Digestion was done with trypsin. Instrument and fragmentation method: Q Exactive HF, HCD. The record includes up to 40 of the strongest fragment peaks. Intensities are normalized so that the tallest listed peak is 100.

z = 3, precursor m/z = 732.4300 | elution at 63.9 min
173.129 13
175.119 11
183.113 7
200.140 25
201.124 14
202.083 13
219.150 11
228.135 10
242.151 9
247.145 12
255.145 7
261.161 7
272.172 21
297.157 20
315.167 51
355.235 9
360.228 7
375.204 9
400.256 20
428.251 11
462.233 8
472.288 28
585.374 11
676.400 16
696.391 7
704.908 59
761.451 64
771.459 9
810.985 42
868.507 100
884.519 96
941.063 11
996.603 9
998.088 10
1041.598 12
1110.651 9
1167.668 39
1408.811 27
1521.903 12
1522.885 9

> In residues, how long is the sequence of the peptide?
Its length is 19 residues.

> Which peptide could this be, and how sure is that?
1. LSNIFVIGK[Propionyl]GNKPWISLPR (0.90)

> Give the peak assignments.
173.129 a2 | 175.119 y1 | 183.113 b2-H2O | 201.124 b2 | 202.083 internal SN | 219.150 internal FV-CO | 228.135 y4-NH3++ | 242.151 internal GK[Propionyl] | 247.145 internal FV | 255.145 y2-NH3 | 261.161 internal IF | 272.172 y2 | 297.157 b3-H2O | 315.167 b3 | 355.235 internal IGK[Propionyl] | 360.228 internal IFV | 375.204 internal NIF | 400.256 a4 | 428.251 b4 | 462.233 internal SNIF | 472.288 y4 | 585.374 y5 | 676.400 y11++ | 696.391 y12-NH3++ | 704.908 y12++ | 761.451 y13++ | 771.459 y6 | 810.985 y14++ | 868.507 y7 | 884.519 y15++ | 941.063 y16++ | 996.603 y8 | 998.088 y17++ | 1041.598 y18++ | 1110.651 y9 | 1167.668 y10 | 1408.811 y12 | 1521.903 y13

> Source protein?
Small ribosomal subunit protein eS4, X isoform (RPS4X, P62701), residues 222 to 240.

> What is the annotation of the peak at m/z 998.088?
The peak at m/z 998.088 belongs to y17++, i.e. the last 17 residues (NIFVIGKGNKPWISLPR), charge 2+.